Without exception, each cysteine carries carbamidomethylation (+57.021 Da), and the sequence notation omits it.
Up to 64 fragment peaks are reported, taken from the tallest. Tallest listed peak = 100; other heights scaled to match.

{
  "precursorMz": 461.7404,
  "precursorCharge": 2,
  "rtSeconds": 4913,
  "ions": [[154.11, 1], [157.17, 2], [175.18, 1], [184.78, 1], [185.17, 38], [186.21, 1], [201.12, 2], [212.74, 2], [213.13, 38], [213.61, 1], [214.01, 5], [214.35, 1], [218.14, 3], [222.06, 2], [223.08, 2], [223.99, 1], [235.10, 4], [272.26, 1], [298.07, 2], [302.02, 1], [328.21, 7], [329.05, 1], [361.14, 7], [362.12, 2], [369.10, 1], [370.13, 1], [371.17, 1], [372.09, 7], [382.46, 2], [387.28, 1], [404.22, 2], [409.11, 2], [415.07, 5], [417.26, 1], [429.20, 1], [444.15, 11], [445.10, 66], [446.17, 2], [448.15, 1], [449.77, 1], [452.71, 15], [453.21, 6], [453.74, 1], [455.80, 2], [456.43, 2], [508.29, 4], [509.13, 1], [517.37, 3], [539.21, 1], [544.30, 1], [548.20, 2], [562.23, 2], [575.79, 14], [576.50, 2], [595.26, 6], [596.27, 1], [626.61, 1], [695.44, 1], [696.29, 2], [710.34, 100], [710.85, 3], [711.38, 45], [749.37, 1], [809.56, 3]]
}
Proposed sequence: LVDSFWR
Est. probability: 0.99
Modifications: none
Mass error: -5.0 ppm
Intensity explained: 50%
Cleavages seen: 4 of 6
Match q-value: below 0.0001
Protein match: Vacuolar iron transporter 1 (AB1Y20_013678, A0AB34IIW5)
Protein positions: 267-273
Protein's organism: Prymnesium parvum
Precursor neutral mass: 921.466 Da
Annotated peaks: 185.17 a2, 213.13 b2, 298.07 y4(2+), 328.21 b3, 361.14 y2, 362.12 y2 13C, 415.07 b4, 452.71 p-H2O(2+), 508.29 y3, 509.13 y3 13C, 562.23 b5, 595.26 y4, 596.27 y4 13C, 710.34 y5

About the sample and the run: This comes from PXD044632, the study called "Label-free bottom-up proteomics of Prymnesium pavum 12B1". The sample derives from Prymnesium parvum. Sample details: strain: 12B1; material: lyophilized cell pellet; extract: tryptic peptides (urea/SDS lysate). The proteins underwent trypsin digestion. Instrument used: Orbitrap Fusion. Fragmentation used: CID. MS2 resolution: low (0.5 m/z tolerance).